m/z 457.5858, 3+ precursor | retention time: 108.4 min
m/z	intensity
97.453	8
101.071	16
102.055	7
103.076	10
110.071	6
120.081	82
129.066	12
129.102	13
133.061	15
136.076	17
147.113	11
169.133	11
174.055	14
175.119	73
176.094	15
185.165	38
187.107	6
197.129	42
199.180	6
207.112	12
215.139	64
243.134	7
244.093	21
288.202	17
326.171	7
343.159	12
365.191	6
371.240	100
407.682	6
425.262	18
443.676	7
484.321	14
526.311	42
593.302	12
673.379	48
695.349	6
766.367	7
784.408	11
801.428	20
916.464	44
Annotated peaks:
y1 175.119
y2 288.202
y3 425.262
y4 526.311
y5 673.379
y7 916.464
b2 243.134
y6-17 784.408
a1 102.055
a2 215.139
DQ internal 244.093
VDQ internal 343.159
immonium Q 101.071
immonium H 110.071
immonium F 120.081
Peptide candidates:
1) EIIVDQFTHLR - very high, 99%
Molecular formula: C62H99N17O18
Calculated mass: 1369.7354 Da
Mass error: +0.1 ppm
Share of listed intensity explained: 53%
Source protein: Osmiophilic body protein G377 (PBANKA_1463000, A0A509B231)
Protein positions: 1095-1105
Organism: Plasmodium berghei
Order taken from the database: E1-I2, I3-V4, D5-Q6

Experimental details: Protease: trypsin. Instrument used: Q Exactive Plus.